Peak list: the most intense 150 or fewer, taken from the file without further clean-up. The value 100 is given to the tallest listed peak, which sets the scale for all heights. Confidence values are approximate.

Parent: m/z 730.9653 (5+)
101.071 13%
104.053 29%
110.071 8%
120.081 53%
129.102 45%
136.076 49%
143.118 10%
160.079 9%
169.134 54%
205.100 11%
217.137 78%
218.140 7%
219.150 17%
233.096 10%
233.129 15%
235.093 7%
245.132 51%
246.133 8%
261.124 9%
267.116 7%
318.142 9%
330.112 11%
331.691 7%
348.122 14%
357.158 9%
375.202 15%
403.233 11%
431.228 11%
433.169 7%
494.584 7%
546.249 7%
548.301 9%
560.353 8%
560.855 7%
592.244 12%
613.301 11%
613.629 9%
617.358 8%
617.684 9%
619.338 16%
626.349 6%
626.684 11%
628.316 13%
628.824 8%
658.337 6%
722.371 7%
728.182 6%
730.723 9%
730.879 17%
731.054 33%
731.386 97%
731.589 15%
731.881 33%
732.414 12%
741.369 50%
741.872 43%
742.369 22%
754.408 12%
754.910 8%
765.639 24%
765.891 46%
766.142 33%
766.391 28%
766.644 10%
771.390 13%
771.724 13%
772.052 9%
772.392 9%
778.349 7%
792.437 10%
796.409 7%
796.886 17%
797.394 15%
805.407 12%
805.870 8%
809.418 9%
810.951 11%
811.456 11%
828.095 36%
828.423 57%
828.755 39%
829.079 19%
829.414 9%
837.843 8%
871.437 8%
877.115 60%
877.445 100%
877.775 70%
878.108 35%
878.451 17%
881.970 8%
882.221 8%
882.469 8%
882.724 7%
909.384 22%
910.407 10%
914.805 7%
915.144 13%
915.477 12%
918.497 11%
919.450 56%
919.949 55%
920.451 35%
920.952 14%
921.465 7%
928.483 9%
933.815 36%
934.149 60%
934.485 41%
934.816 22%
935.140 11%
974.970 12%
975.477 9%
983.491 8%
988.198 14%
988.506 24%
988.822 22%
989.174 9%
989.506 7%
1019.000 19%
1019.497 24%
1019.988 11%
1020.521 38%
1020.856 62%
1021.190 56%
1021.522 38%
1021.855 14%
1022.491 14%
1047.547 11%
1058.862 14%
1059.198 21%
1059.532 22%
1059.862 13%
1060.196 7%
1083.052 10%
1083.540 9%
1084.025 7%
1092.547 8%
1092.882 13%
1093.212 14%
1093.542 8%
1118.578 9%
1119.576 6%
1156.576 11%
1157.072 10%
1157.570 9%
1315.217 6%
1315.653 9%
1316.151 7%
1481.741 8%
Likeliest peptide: LMMTDPYGIFGIFKAQPMQPEHAEWLAAC[+71.0371]RK
Match confidence: 70%
Observed mass: 3649.790 Da
Fragment annotation: y22^3 iso1 (877.445), a2 (217.137), y22^3 iso2 (877.775), y26^3 iso1 (1020.856), y24^3 iso1 (934.149), y22^3 (877.115), y21^3 iso1 (828.423), y26^3 iso2 (1021.190), y15^2 (919.450), y15^2 iso1 (919.949), Imm-F (120.081), b2 (245.132), y12^2 (741.369), Imm-Y (136.076), y1-18 (129.102), y12^2 iso1 (741.872), y24^3 iso2 (934.485), y21^3 iso2 (828.755), y26^3 (1020.521), y26^3 iso3 (1021.522), y21^3 (828.095), y24^3 (933.815), y22^3 iso3 (878.108), y15^2 iso2 (920.451), Imm-M (104.053), y17^2 iso1 (1019.497), b28^3 iso2 (1059.532), y12^2 iso2 (742.369), y24^3 iso3 (934.816), b8 (909.384), b28^3 iso1 (1059.198), y17^2 (1019.000), y13-17^2 (796.886), y5 (619.338), y13-17^2 iso1 (797.394), int GIFG (375.202), int PY-28 (233.129), b28^3 (1058.862), int MTD (348.122), b9 (1022.491), y15^2 iso3 (920.952), y28^3 iso2 (1093.212), y19^3 iso1 (771.724), Imm-Q (101.071), y28^3 iso1 (1092.882), y23^3 iso1 (915.144), b28^3 iso3 (1059.862), y19^3 (771.390), y10^2 (628.316), y13^2 (805.407), y23^3 iso2 (915.477), y16-17^2 (974.970), b5 (592.244), int FG (205.100), y7 (918.497), int MTD-18 (330.112), y15^3 (613.301), y8 (1047.547), y19^2 (1156.576), int PYGI (431.228), int MT (233.096), y18^2 (1083.052), y19^2 iso1 (1157.072), y19^3 iso2 (772.052), y15^3 iso1 (613.629), y16-17^2 iso1 (975.477), int PY (261.124), y19^3 iso3 (772.392), int QPM (357.158), y9 (1118.578), y4 (548.301), y19^2 iso2 (1157.570), y28^3 iso3 (1093.542), y28^3 (1092.547), y12 (1481.741), Imm-H (110.071), y16^2 (983.491), b2 iso1 (246.133), y18^3 (722.371), y13-18^2 (796.409), y23^3 (914.805), a2 iso1 (218.140), y12^3 (494.584), y9 iso1 (1119.576)

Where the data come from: The biological source of the sample is Akkermansia muciniphila ATCC BAA-835. Recorded for this sample: strain: MucT (ATCC BAA-835); material: cells; medium: basal medium; treatment: vehicle control; time: 12 h. The protease used was trypsin. Fragmentation was carried out by HCD, with Orbitrap Exploris 480 as the instrument.